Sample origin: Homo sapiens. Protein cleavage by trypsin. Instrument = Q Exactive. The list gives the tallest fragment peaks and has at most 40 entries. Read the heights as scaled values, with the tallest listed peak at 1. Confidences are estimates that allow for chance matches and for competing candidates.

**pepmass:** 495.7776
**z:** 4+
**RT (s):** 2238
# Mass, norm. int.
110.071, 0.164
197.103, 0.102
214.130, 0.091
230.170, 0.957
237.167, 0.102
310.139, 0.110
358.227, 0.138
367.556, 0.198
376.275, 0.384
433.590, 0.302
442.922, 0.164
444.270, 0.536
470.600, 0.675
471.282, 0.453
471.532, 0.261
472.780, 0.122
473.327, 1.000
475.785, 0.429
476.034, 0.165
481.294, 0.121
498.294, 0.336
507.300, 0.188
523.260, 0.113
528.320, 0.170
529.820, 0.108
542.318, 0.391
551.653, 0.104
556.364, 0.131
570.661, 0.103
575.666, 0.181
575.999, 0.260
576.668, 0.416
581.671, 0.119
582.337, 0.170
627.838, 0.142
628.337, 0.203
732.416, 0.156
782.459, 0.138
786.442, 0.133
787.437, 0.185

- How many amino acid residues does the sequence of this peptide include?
  It contains 11 residues.

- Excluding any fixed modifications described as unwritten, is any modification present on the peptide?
  Yes, this peptide carries a TMT 6/10/11-plex tag on the N-terminus, a TMT 6/10/11-plex tag on K2, phosphorylation on T9 and a TMT 6/10/11-plex tag on K11.

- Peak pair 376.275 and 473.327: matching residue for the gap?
  Here the gap is 97.052, a match for proline (P) with its residue mass of 97.053.

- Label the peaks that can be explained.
  214.130 → internal-GR
230.170 → tag ion
237.167 → y2^2+
358.227 → b1
367.556 → b6^3+
376.275 → y1
442.922 → b8^3+
444.270 → b4^2+
471.282 → precursor-H3PO4^4+
471.532 → precursor-H3PO4^4+ isotope
472.780 → b5^2+
473.327 → y2
498.294 → y7-H3PO4^2+
542.318 → b6-NH3^2+
556.364 → y3-H3PO4
782.459 → y5-H3PO4

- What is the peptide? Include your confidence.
  * (tmt)-QK(tmt)GDGRPET(ph)PK(tmt) (high, 99%)

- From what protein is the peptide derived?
  Nipped-B-like protein (NIPBL, Q6KC79), residues 727 to 737.

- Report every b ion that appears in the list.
  b1, b4, b5, b6 and b8.